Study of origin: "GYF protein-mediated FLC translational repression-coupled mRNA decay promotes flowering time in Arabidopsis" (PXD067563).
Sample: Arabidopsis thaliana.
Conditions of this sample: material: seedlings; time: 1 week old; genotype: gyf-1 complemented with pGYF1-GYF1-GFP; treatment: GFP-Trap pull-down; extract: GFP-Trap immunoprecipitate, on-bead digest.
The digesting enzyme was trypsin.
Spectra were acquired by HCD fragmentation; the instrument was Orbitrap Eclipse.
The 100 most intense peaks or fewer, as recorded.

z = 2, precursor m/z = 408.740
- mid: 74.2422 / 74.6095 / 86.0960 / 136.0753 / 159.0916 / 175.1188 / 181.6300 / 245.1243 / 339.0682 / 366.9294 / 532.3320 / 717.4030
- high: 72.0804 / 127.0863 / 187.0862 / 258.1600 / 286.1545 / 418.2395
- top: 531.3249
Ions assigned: y1 +R 175.12 | y4 +GVS 418.24 | y5 +I 531.32 | y6 +W 717.40 | b2 +VW 286.15 | y2-NH3 245.12 | a2 258.16 | Imm-V 72.08 | Imm-L/I 86.10 | Imm-W 159.09 | y5 13C 532.33
Peptide call: VWIGVSR [98%]
Modifications: none
Cleavages seen: 4 of 6